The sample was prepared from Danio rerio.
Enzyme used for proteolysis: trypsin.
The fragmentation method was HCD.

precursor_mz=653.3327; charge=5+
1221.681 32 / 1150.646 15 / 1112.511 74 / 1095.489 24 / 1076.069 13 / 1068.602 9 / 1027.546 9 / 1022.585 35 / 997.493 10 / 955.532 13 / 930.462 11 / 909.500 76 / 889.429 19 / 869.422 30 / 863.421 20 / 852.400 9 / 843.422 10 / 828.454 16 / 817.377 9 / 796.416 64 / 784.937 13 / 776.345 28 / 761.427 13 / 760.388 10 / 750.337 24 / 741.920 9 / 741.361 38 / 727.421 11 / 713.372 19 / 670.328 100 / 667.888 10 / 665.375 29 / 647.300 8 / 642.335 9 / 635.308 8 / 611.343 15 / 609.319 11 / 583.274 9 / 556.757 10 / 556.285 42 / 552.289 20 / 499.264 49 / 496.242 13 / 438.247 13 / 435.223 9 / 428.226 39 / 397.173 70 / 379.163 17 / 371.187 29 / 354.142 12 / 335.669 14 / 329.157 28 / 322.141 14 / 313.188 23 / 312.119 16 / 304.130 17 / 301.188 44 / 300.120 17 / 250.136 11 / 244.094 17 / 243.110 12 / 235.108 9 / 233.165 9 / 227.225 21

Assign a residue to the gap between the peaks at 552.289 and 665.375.
The gap is 113.086, which matches leucine or isoleucine (L/I), residue mass 113.084.

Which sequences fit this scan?
RGDVAGNAQQDPPSDVSSFIAQIIMLNHPGK
Posterior probability: 99%
Could also be: nothing close

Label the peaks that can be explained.
b7 670.328, y8 909.500, b11 1112.511, int(DPPS) 397.173, y7 796.416, b5 499.264, y3 301.188, b6 556.285, b4 428.226, b8 741.361, y9 1022.585, y11 1221.681, b9 869.422, y6 665.375, b8++ 371.187, b3 329.157, b11-NH3 1095.489, int(IAQ) 313.188, y5 552.289, a8 713.372, int(QD) 244.094, int(PSD) 300.120, int(SSF-H2O) 304.130, y15++ 828.454, y11++ 611.343, y10 1150.646, int(SSF) 322.141, b7++ 335.669, y20++ 1076.069, int(PPSDV) 496.242, y4 438.247, y14++ 784.937, int(AGN) 243.110, b5++ 250.136, b10 997.493, y12++ 667.888, b11++ 556.757, b9-NH3 852.400, y19++ 1027.546, int(SSFI) 435.223, int(SF) 235.108, a7 642.335, int(PPSDVS) 583.274

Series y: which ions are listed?
y3, y4, y5, y6, y7, y8, y9, y10, y11, y12, y14, y15, y19 and y20.